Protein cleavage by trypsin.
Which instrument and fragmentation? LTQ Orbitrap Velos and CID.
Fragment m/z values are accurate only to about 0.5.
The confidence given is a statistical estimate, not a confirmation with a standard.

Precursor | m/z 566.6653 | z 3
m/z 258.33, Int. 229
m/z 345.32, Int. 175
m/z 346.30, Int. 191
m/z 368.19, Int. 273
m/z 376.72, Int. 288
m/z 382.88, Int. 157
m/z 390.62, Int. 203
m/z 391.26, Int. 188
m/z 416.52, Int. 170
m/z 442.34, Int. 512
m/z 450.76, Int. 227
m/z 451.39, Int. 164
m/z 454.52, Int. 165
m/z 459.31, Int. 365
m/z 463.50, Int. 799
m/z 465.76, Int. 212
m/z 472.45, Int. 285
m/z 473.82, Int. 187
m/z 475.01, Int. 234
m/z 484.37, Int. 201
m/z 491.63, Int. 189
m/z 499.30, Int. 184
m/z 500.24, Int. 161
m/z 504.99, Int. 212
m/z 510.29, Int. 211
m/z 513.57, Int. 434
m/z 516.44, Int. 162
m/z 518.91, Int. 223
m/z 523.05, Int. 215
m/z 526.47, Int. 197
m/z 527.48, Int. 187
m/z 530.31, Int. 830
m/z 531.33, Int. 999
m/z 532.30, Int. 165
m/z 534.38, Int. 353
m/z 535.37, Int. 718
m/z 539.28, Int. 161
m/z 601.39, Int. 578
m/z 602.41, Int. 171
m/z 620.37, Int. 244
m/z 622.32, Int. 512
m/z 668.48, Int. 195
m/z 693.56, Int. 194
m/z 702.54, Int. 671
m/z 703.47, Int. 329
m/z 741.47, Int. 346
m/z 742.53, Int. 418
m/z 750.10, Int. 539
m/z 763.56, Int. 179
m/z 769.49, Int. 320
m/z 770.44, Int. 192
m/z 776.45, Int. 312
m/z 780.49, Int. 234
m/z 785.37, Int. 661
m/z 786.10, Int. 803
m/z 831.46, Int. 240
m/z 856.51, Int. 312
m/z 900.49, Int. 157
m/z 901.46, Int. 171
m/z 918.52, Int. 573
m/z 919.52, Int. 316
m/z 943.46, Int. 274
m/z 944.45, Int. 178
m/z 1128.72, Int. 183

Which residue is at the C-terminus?
It is lysine (K).

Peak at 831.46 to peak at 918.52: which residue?
Subtraction gives 87.06, which matches the residue mass of serine (S) (87.03).

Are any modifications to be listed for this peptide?
No.

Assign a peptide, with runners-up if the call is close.
#1 KALKEPISETAALAQK	confident, 99%

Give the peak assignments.
346.30 (y3), 416.52 (y8 2+), 459.31 (y4), 516.44 (y10 2+), 530.31 (y5), 601.39 (y6), 602.41 (y6 isotope), 620.37 (b12 2+ or y12-H2O 2+), 693.56 (y13 2+), 702.54 (y7), 703.47 (y7 isotope), 750.10 (y14 2+), 776.45 (b15 2+), 780.49 (b7), 785.37 (y15 2+), 831.46 (y8), 900.49 (y9-H2O), 901.46 (y9-NH3), 918.52 (y9), 919.52 (y9 isotope), 1128.72 (y11)

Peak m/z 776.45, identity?
The ion b15 2+ gives the peak at m/z 776.45; it corresponds to the first 15 residues (KALKEPISETAALAQ), charge 2+.

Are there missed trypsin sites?
Missed after K1 and K4; count 2.

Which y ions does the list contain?
y3, y4, y5, y6, y7, y8, y9, y10, y11, y13, y14 and y15.